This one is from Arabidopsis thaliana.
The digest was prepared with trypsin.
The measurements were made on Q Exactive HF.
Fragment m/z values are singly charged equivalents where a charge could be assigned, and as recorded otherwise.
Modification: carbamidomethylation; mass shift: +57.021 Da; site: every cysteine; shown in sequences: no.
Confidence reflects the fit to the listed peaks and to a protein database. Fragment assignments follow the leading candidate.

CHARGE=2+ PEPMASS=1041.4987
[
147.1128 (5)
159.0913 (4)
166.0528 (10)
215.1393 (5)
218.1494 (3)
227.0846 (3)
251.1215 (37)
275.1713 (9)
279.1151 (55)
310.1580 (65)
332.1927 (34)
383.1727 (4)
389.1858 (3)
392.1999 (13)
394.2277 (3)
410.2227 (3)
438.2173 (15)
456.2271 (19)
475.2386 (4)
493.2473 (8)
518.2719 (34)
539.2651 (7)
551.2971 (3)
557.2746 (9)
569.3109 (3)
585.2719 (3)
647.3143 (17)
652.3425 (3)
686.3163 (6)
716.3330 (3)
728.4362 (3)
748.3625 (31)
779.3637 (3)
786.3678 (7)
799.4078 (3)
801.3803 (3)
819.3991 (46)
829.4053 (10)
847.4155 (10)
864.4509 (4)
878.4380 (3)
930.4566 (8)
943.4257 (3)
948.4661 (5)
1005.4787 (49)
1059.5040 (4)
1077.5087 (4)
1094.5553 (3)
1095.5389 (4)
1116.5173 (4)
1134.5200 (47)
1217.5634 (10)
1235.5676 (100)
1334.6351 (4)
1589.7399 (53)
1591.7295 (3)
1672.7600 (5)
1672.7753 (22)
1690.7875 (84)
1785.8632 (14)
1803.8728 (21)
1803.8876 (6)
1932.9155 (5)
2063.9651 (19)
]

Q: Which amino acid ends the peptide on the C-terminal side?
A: Residue: lysine (K).

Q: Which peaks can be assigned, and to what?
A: 147.1128: y1 | 218.1494: y2 | 275.1713: y3 | 332.1927: y4 | 518.2719: y5 | 647.3143: y6 | 748.3625: y7 | 819.3991: y8 | 1005.4787: y9 | 1134.5200: y10 | 1235.5676: y11 | 1589.7399: y12 | 1690.7875: y13 | 1803.8728: y14 | 279.1151: b2 | 392.1999: b3 | 493.2473: b4 | 847.4155: b5 | 948.4661: b6 | 1077.5087: b7 | 1334.6351: b9 | 1116.5173: y10-H2O | 1217.5634: y11-H2O | 786.3678: y12-H2O(2+) | 1672.7753: y13-H2O | 1785.8632: y14-H2O | 1932.9155: y15-H2O | 475.2386: b4-H2O | 829.4053: b5-H2O | 930.4566: b6-H2O | 1059.5040: b7-H2O | 251.1215: a2 | 215.1393: internal IT | 438.2173: internal TK(bio)-H2O | 456.2271: internal TK(bio) | 539.2651: internal TK(bio)T-H2O | 551.2971: internal ITK(bio)-H2O | 557.2746: internal TK(bio)T | 569.3109: internal ITK(bio) | 585.2719: internal K(bio)TE | 686.3163: internal TK(bio)TE | 159.0913: Imm-W

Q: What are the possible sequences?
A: MFITK(bio)TEWATEWGGAK (confidence 90%)

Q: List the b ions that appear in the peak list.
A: b2, b3, b4, b5, b6, b7 and b9.

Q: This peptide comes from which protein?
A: Peptidyl-prolyl cis-trans isomerase CYP65 (CYP65, Q9FJX0), residues 11 to 26 (shared; other genes: 3).

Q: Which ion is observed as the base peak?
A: That's y11 at m/z 1235.5676, in other words the last 11 residues (TEWATEWGGAK), charge 1+.